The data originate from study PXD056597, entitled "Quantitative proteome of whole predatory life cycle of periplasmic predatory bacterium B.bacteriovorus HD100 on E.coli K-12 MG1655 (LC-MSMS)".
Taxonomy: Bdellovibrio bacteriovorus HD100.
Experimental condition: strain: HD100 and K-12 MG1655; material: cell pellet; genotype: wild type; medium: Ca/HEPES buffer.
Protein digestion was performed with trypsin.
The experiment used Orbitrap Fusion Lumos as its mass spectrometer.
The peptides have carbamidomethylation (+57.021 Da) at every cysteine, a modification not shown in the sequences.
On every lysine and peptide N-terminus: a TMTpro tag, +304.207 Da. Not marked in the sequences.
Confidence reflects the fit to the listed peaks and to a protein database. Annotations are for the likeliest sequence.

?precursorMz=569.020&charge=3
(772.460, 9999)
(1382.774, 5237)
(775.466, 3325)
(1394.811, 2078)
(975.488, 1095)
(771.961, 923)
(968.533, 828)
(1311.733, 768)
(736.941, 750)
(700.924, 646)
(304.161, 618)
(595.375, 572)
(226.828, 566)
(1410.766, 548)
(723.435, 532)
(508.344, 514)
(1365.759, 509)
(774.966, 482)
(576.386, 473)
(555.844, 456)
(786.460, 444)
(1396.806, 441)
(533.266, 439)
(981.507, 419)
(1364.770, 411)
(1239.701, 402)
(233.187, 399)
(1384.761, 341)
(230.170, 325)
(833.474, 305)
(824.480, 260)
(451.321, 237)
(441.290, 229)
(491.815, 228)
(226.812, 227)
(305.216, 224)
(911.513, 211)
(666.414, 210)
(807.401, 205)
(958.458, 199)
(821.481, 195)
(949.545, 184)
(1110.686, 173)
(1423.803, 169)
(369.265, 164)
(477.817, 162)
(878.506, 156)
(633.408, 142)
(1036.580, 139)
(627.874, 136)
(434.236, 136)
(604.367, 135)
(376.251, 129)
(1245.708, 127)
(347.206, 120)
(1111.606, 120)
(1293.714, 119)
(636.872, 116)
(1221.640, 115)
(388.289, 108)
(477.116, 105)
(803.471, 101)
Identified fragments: 451.321: y1 +K, 508.344: y2 +G, 595.375: y3 +S, 666.414: y4 +A, 723.435: y5 +G, 824.480: y6 +T, 911.513: y7 +S, 968.533: y8 +G, 369.265: b1++ +K, 441.290: b3++ +GS, 491.815: b4++ +T, 1110.686: b6 +GA, 555.844: b6++, 627.874: b8++ +SG, 305.216: intact tag
Putative IDs:
#1 KGSTGASGK | 0.90
Modified residues: only the fixed ones
Chemical formula: C55[13C]21H132N14[15N]6O22
Monoisotopic mass: 1704.0352 Da
Matched intensity: 12%
Taxon: Bdellovibrio bacteriovorus